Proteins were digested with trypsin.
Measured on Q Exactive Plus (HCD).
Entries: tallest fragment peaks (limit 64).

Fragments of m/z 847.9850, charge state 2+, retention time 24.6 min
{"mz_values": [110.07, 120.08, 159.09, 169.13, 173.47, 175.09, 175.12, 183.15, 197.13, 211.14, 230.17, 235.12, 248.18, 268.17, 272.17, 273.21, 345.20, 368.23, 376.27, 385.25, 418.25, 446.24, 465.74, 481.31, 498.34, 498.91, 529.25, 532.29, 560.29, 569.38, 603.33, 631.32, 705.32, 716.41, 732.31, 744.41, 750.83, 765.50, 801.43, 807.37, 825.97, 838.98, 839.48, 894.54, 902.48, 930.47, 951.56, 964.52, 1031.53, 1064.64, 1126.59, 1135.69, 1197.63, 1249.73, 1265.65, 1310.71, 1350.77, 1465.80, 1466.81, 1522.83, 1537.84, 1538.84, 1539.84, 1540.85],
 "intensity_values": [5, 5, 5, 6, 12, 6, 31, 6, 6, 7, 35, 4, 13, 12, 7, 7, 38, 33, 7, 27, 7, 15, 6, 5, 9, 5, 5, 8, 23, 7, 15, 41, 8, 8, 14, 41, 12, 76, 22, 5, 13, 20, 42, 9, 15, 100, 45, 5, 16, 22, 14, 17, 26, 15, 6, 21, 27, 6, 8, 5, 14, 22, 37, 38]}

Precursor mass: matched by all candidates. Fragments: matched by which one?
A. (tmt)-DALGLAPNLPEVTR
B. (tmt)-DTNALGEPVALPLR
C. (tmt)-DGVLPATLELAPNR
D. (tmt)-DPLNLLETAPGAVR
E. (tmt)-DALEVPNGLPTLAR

B ((tmt)-DTNALGEPVALPLR). Matched b and y fragment ions: 3 for A, 21 for B, 3 for C, 3 for D and 3 for E.

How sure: high, 99%
Fragment annotation: 175.12 [y1]; 385.25 [y3]; 498.34 [y4]; 569.38 [y5]; 765.50 [y7]; 894.54 [y8]; 951.56 [y9]; 1064.64 [y10]; 1135.69 [y11]; 1249.73 [y12]; 1350.77 [y13]; 345.20 [b1]; 446.24 [b2]; 560.29 [b3]; 631.32 [b4]; 744.41 [b5]; 801.43 [b6]; 930.47 [b7]; 1126.59 [b9]; 1197.63 [b10]; 1310.71 [b11]; 368.23 [y3-NH3]; 481.31 [y4-NH3]; 418.25 [a2]; 532.29 [a3]; 603.33 [a4]; 716.41 [a5]; 902.48 [a7]; 838.98 [precursor-H2O++]; 839.48 [precursor-NH3++]; 169.13 [int(PV-CO)]; 183.15 [int(LP-CO)]; 197.13 [int(PV)]; 211.14 [int(LP)]; 268.17 [int(PVA)]; 230.17 [intact tag]